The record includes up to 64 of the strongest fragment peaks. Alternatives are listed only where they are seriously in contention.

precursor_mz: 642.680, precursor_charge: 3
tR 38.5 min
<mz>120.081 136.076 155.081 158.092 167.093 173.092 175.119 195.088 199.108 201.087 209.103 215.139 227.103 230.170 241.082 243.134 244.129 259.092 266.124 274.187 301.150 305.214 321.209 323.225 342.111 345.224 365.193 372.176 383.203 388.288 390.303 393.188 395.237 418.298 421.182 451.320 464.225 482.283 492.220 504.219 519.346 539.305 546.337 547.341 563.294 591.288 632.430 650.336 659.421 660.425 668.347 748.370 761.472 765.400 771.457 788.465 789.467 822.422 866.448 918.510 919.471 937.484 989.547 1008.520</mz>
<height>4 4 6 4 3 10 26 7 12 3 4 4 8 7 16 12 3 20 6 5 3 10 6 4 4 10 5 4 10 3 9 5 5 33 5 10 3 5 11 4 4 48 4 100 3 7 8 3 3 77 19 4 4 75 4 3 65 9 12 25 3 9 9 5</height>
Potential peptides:
1) [+304.2071]-LELEEAATPEGHAVR [99%]
Mods: a TMTpro tag on the N-terminus
Calculated monoisotopic mass: 1925.0179 Da
Share of listed intensity explained: 90%
Backbone bonds with an ion: 14 of 14
Protein match: Laminin subunit alpha-5 (Lama5, F1MAN8)
Species: Rattus norvegicus
Peak labels:
547.341: b2
660.425: b3
765.400: y7
789.467: b4
539.305: y5
418.298: b1
175.119: y1
918.510: b5
259.092: internal-EE
668.347: y6
241.082: internal-EE-18
199.108: internal-TP
866.448: y8
243.134: internal-EL
492.220: internal-PEGHA
383.203: y7(2+)
345.224: y3
305.214: intact tag
173.092: internal-AT
937.484: y9
989.547: b6
390.303: a1
632.430: a3
227.103: internal-PE
195.088: internal-GH
591.288: internal-PEGHAV
155.081: internal-AT-18
266.124: internal-GHA
1008.520: y10
482.283: y4
274.187: y2
421.182: internal-PEGH
365.193: internal-GHAV
748.370: y7-17
158.092: y1-17
372.176: internal-ELE
519.346: a2
771.457: b4-18
761.472: a4
215.139: internal-EL-28
209.103: internal-HA
167.093: internal-GH-28
244.129: internal-AAT
919.471: y9-18
201.087: internal-EA
650.336: y6-18

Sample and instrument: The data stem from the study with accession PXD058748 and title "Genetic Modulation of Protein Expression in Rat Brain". The sample was sourced from Rattus norvegicus. Experimental condition: material: whole brain. Digest: trypsin. Acquisition: HCD on Orbitrap Fusion.